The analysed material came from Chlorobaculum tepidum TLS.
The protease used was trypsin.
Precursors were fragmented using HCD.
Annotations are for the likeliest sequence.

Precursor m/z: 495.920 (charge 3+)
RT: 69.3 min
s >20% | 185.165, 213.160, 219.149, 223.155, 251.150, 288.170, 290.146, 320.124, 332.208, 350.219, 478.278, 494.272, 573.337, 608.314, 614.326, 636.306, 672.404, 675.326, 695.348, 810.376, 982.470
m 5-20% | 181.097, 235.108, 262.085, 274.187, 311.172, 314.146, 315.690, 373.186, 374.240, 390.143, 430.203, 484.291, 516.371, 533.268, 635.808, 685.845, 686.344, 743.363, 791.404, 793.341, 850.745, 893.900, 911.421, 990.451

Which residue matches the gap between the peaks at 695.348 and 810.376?
A gap of 115.028 fits aspartate (D), residue mass 115.027.

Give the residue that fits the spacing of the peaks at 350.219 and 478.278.
With a residue mass of 128.059, glutamine (Q) matches the gap of 128.059.

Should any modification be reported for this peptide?
No, there is none to report.

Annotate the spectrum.
y2 +VR 274.187; y4 +GY 494.272; y5 +N 608.314; y6 +S 695.348; y7 +D 810.376; y8 +T 911.421; b2 +HL 251.150; b3 +V 350.219; b4 +Q 478.278; b5^2 +P 288.170; b7 +TD 791.404; y7-NH3 793.341; b3-H2O 332.208; a2 223.155

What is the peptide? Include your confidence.
HLVQPTDSNGYVR - 99%
Probably co-isolated: GDFVAQNIK (2+, m/z 496.26): b3 320.124; y3 374.240; y5 573.337; y6 672.404